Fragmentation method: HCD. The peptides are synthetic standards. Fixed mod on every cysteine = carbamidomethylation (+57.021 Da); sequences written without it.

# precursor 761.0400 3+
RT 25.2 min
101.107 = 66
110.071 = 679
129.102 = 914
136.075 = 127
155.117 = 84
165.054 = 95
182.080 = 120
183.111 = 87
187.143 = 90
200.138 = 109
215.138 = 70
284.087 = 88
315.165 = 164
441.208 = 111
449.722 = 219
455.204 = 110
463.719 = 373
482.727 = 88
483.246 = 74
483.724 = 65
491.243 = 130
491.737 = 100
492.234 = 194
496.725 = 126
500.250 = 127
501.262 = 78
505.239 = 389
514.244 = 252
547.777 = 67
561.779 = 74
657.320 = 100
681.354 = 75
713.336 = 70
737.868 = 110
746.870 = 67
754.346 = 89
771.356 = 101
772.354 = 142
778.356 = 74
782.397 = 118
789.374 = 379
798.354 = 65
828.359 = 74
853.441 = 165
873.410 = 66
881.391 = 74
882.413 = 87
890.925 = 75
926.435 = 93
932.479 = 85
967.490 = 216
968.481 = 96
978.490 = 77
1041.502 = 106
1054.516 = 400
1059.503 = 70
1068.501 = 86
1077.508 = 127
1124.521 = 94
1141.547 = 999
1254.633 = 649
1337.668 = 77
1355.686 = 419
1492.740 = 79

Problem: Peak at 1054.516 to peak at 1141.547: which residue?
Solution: Between the peaks lies a gap of 87.031, matching serine (S), for which the residue mass is 87.032.

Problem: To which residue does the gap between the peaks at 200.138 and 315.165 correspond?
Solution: A difference of 115.027 is observed; it matches aspartate (D), residue mass 115.027.

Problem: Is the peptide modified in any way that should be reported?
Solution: No modification to report.

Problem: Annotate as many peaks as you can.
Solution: y10 at 1141.55; Imm-H at 110.07; y11 at 1254.63; y12 at 1355.69; y9 at 1054.52; b10-H2O++ at 505.24; b8 at 789.37; b9++ at 463.72; b10++ at 514.24; y8 at 967.49; y7 at 853.44; b3 at 315.17; b8-NH3 at 772.35; Imm-Y at 136.08; y1 at 182.08; y6 at 782.40; b9-NH3++ at 455.20; y13-H2O++ at 737.87; b2 at 200.14; y19++ at 1041.50; b8-H2O at 771.36; b7-H2O at 657.32; y10-NH3 at 1124.52; b9 at 926.44; TL-CO internal at 187.14; b2-NH3 at 183.11; y16-NH3++ at 882.41; y20-NH3++ at 1068.50; y13 at 1492.74; b5 at 501.26; y12-H2O at 1337.67; y5 at 681.35; y16++ at 890.93; b11-H2O++ at 561.78; TL internal at 215.14; y13++ at 746.87; a1 at 101.11

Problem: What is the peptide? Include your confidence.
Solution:
#1 KADSVSSNHTLSSNATRETLY 99%

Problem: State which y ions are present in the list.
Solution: y1, y5, y6, y7, y8, y9, y10, y11, y12, y13, y16 and y19.

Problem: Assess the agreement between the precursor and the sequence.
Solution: The mass error is 0.0 ppm, as the calculated m/z is 761.0400.

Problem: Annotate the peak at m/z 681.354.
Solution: The peak at m/z 681.354 belongs to y5, i.e. the last 5 residues (RETLY), charge 1+.